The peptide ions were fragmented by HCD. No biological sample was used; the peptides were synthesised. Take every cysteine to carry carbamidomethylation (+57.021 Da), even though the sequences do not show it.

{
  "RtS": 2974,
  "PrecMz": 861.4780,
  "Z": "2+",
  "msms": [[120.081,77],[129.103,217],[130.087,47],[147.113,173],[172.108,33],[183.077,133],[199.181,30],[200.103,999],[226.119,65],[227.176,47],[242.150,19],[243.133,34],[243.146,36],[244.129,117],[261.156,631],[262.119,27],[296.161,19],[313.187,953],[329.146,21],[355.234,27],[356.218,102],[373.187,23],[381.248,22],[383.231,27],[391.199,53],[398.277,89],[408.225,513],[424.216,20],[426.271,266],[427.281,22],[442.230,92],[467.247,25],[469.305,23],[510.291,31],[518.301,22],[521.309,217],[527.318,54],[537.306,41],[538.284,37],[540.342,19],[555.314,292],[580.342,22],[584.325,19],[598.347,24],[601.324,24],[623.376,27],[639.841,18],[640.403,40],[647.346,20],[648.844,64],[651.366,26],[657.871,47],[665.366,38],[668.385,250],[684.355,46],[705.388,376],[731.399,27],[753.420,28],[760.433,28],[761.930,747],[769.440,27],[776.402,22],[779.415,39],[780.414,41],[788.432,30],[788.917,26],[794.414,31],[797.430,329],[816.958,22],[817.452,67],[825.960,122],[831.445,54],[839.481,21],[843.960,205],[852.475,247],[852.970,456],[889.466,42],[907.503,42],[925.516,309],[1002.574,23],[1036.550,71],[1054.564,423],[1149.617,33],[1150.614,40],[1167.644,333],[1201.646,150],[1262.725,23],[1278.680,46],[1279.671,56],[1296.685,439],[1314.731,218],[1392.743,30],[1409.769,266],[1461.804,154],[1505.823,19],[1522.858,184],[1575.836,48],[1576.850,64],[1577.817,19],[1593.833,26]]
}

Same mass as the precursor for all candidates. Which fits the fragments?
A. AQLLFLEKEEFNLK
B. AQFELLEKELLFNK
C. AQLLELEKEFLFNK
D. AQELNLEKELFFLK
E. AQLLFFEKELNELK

Answer: C

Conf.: 0.99
Ion assignments: 120.08 imm(F) | 129.10 y1-H2O | 130.09 y1-NH3 | 147.11 y1 | 172.11 a2 | 183.08 b2-NH3 | 199.18 internal LL-CO | 200.10 b2 | 227.18 internal LL | 242.15 internal QL | 243.13 internal LE | 243.15 y2-H2O | 244.13 y2-NH3 | 261.16 y2 | 262.12 internal FN | 296.16 b3-NH3 | 313.19 b3 | 355.23 internal QLL | 356.22 internal LLE | 391.20 y3-NH3 | 398.28 a4 | 408.23 y3 | 426.27 b4 | 469.31 internal LLEL | 518.30 internal KEFL | 521.31 y4 | 527.32 a5 | 537.31 b5-H2O | 538.28 b5-NH3 | 555.31 b5 | 584.33 y9++ | 601.32 b10++ | 639.84 y10-H2O++ | 648.84 y10++ | 651.37 b6-NH3 | 657.87 b11++ | 705.39 y11++ | 731.40 b12++ | 753.42 y12-NH3++ | 761.93 y12++ | 780.41 b7-NH3 | 788.43 b13++ | 816.96 y13-H2O++ | 817.45 y13-NH3++ | 825.96 y13++ | 852.48 p-H2O++ | 852.97 p-NH3++ | 907.50 y7-H2O | 925.52 y7 | 1150.61 y9-NH3 | 1167.64 y9 | 1201.65 b10 | 1278.68 y10-H2O | 1296.69 y10 | 1314.73 b11 | 1392.74 y11-NH3 | 1409.77 y11 | 1461.80 b12 | 1505.82 y12-NH3 | 1522.86 y12 | 1575.84 b13 | 1576.85 b13 isotope